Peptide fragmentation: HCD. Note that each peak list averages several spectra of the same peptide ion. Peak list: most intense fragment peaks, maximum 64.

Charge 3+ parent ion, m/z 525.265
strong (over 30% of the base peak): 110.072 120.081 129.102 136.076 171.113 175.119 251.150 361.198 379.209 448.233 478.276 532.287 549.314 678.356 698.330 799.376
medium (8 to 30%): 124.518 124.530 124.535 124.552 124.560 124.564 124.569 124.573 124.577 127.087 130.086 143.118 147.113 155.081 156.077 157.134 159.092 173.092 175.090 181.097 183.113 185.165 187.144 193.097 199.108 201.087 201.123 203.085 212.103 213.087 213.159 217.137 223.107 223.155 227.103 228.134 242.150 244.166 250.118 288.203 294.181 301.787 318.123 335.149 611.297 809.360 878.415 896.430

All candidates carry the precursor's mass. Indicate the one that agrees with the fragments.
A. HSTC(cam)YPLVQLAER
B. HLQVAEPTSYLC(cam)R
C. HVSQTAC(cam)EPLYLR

B fits best. b and y ions with a match: 1 for A, 12 for B and 2 for C.

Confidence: 0.99
Matched peaks: imm. H = 110.072 | b5-NH3 = 532.287 | y5 = 698.330 | imm. Y = 136.076 | b3-H2O = 361.198 | b2 = 251.150 | b4 = 478.276 | b6 = 678.356 | y1 = 175.119 | b3 = 379.209 | y6 = 799.376 | b5 = 549.314 | VA internal = 171.113 | y3 = 448.233 | y7 = 896.430 | PT internal = 199.108 | a2 = 223.155 | y4 = 611.297 | EP internal = 227.103 | AE internal = 201.087 | AE-CO internal = 173.092 | y2 = 335.149 | y7-H2O = 878.415 | QV internal = 228.134 | PT-H2O internal = 181.097 | y2-NH3 = 318.123 | LQ internal = 242.150 | VA-CO internal = 143.118